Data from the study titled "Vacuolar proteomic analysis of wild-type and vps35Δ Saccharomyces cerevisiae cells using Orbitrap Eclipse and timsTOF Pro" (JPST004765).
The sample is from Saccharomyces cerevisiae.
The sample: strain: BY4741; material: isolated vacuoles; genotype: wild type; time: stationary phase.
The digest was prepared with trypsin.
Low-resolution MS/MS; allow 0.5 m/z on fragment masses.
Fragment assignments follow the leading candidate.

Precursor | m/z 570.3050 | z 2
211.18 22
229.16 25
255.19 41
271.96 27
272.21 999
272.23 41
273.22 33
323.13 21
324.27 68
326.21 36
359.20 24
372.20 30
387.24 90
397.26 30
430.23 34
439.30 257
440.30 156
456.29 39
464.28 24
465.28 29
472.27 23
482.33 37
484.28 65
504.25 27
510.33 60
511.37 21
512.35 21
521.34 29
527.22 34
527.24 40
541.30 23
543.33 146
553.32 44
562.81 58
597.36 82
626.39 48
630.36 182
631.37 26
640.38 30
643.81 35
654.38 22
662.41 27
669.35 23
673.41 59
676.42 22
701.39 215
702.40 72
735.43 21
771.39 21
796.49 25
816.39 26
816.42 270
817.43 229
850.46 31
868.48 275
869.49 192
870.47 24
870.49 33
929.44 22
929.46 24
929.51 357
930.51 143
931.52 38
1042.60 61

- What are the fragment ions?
  272.21 -> y2, 387.24 -> y3, 543.33 -> y5, 630.36 -> y6, 701.39 -> y7, 816.42 -> y8, 929.51 -> y9, 465.28 -> y9++, 1042.60 -> y10, 211.18 -> b2, 324.27 -> b3, 439.30 -> b4, 510.33 -> b5, 597.36 -> b6, 654.38 -> b7, 868.48 -> b9, 255.19 -> y2-NH3, 735.43 -> b8-H2O, 850.46 -> b9-H2O, 482.33 -> a5, 626.39 -> a7, 511.37 -> b5 13C, 631.37 -> y6 13C, 702.40 -> y7 13C, 869.49 -> b9 13C, 930.51 -> y9 13C

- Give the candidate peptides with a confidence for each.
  {"PLLDASGVDPR": "almost certain"}

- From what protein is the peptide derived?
  Cell division control protein 48 (CDC48, P25694), residues 7 to 17.